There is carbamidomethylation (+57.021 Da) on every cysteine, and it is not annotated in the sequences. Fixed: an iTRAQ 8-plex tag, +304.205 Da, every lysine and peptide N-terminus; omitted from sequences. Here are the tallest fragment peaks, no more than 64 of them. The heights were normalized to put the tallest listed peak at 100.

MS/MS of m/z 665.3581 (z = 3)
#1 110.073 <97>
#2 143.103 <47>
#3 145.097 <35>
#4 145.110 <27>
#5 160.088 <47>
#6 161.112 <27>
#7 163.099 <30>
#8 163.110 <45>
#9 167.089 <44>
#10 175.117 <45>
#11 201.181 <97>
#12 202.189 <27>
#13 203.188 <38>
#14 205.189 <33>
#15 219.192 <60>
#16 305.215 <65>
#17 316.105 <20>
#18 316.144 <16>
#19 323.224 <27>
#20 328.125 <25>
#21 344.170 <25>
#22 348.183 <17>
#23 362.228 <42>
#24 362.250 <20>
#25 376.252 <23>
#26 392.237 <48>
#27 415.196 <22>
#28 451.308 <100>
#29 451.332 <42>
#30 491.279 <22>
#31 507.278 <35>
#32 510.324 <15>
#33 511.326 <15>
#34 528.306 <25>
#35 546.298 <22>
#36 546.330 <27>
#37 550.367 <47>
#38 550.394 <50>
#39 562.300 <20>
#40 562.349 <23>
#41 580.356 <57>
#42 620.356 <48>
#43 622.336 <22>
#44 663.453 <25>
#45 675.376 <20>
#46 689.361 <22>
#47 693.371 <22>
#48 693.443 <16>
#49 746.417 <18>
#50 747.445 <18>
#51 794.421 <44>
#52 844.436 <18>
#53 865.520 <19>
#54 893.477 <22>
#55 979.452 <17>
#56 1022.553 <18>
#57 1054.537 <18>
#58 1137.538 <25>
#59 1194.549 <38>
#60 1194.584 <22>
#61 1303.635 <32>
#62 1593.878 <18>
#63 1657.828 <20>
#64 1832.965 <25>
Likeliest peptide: GPSFTVEDGHLVK (prob. 99%)
Elemental formula: C76[13C]14H144N22[15N]2O26; Error: -28.5 ppm; Bonds covered: 11 of 12; Order taken from the database: P2-S3
Peak labels:
#1 110.073 <97> (immonium H)
#2 143.103 <47> (n/a)
#3 145.097 <35> (n/a)
#4 145.110 <27> (n/a)
#5 160.088 <47> (n/a)
#6 161.112 <27> (n/a)
#7 163.099 <30> (n/a)
#8 163.110 <45> (n/a)
#9 167.089 <44> (n/a)
#10 175.117 <45> (n/a)
#11 201.181 <97> (n/a)
#12 202.189 <27> (n/a)
#13 203.188 <38> (n/a)
#14 205.189 <33> (n/a)
#15 219.192 <60> (n/a)
#16 305.215 <65> (n/a)
#17 316.105 <20> (n/a)
#18 316.144 <16> (n/a)
#19 323.224 <27> (n/a)
#20 328.125 <25> (n/a)
#21 344.170 <25> (n/a)
#22 348.183 <17> (int(FTV))
#23 362.228 <42> (b1)
#24 362.250 <20> (n/a)
#25 376.252 <23> (n/a)
#26 392.237 <48> (y4-NH3 2+)
#27 415.196 <22> (n/a)
#28 451.308 <100> (y1)
#29 451.332 <42> (n/a)
#30 491.279 <22> (n/a)
#31 507.278 <35> (n/a)
#32 510.324 <15> (n/a)
#33 511.326 <15> (n/a)
#34 528.306 <25> (b3-H2O)
#35 546.298 <22> (n/a)
#36 546.330 <27> (b3)
#37 550.367 <47> (n/a)
#38 550.394 <50> (y2)
#39 562.300 <20> (n/a)
#40 562.349 <23> (n/a)
#41 580.356 <57> (n/a)
#42 620.356 <48> (n/a)
#43 622.336 <22> (n/a)
#44 663.453 <25> (y3)
#45 675.376 <20> (b4-H2O)
#46 689.361 <22> (n/a)
#47 693.371 <22> (b4)
#48 693.443 <16> (n/a)
#49 746.417 <18> (n/a)
#50 747.445 <18> (n/a)
#51 794.421 <44> (b5)
#52 844.436 <18> (n/a)
#53 865.520 <19> (n/a)
#54 893.477 <22> (b6)
#55 979.452 <17> (n/a)
#56 1022.553 <18> (b7)
#57 1054.537 <18> (n/a)
#58 1137.538 <25> (b8)
#59 1194.549 <38> (n/a)
#60 1194.584 <22> (b9)
#61 1303.635 <32> (n/a)
#62 1593.878 <18> (n/a)
#63 1657.828 <20> (n/a)
#64 1832.965 <25> (n/a)

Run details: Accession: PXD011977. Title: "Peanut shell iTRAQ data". Sampled organism(s): Arachis hypogaea. Experimental condition: run type: fraction series; material: shell; extract: high-pH reversed-phase peptide fraction; itraq channels: mixed treatment conditions. Protein cleavage by trypsin. Data were collected on TripleTOF 5600.